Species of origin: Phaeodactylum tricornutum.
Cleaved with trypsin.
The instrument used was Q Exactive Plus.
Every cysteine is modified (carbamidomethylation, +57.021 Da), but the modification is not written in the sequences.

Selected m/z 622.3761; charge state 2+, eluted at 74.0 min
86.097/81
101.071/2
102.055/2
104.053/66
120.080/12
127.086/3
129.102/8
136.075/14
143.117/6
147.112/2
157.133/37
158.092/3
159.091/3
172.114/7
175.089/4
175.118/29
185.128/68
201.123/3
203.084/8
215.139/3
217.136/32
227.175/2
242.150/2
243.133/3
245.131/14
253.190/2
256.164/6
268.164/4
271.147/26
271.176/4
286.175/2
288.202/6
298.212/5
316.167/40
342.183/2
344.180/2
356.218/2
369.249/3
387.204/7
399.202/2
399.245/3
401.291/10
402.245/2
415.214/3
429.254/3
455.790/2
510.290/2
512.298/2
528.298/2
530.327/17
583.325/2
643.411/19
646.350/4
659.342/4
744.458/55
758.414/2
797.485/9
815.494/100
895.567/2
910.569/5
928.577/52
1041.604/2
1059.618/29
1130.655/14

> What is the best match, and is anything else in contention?
LAMLATLELLR, firm

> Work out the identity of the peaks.
* 815.494 = y7
* 86.097 = Imm-L/I
* 185.128 = b2
* 104.053 = Imm-M
* 744.458 = y6
* 928.577 = y8
* 316.167 = b3
* 157.133 = a2
* 217.136 = internal-ML-CO
* 175.118 = y1
* 1059.618 = y9
* 643.411 = y5
* 530.327 = y4
* 1130.655 = y10
* 245.131 = internal-ML
* 797.485 = y7-H2O
* 203.084 = internal-AM
* 387.204 = internal-AMLA
* 288.202 = y2
* 910.569 = y8-H2O
* 271.176 = y2-NH3
* 175.089 = internal-AM-CO
* 268.164 = internal-LAT-H2O
* 158.092 = y1-NH3
* 415.214 = internal-ATLE
* 399.245 = y7-H2O^2
* 429.254 = b4
* 215.139 = internal-TL
* 243.133 = internal-LE
* 344.180 = internal-TLE
* 583.325 = b6-H2O
* 102.055 = Imm-E
* 1041.604 = y9-H2O
* 286.175 = internal-LAT
* 227.175 = internal-LL
* 356.218 = internal-LEL
* 455.790 = y8-H2O^2

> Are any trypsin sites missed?
Zero missed sites.

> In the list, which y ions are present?
y1, y2, y4, y5, y6, y7, y8, y9 and y10.